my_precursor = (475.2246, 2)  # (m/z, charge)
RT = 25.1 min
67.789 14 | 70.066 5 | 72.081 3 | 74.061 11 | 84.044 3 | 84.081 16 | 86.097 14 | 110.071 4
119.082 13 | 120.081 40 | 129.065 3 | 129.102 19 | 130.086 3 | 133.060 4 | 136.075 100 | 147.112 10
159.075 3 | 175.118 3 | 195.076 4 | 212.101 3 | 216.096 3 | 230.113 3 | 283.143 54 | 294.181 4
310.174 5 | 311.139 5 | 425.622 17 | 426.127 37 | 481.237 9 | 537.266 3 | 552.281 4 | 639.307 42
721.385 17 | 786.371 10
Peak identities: 147.112 = y1, 310.174 = y2, 481.237 = y4, 552.281 = y5, 639.307 = y6, 786.371 = y7, 311.139 = b2, 129.102 = y1-H2O, 130.086 = y1-NH3, 283.143 = a2, 129.065 = int AG, 159.075 = int SA, 216.096 = int SAG, 84.081 = imm. K-NH3, 120.081 = imm. F, 136.075 = imm. Y
Suggested sequence: YFSAGNYK
ID confidence: 0.99
Modified residues: none
Elemental formula: C45H60N10O13
Theoretical neutral mass: 948.4341 Da
Error: +0.5 ppm
Share of listed intensity explained: 67%
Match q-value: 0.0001
Species: Saccharomyces cerevisiae
Observed mass: 948.435 Da
Order not shown by the fragments: G5-N6

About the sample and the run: Sample species: Saccharomyces cerevisiae. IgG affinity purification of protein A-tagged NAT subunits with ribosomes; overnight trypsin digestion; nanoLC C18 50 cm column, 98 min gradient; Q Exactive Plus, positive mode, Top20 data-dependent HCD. Experimental condition: strain: BY4741; material: cells; genotype: NAT3-protein A tagged; treatment: bait Nat3p (NatB); extract: IgG affinity purification of translating ribosomes (sel-TRAP). The protease used was trypsin. The fragments were produced by HCD.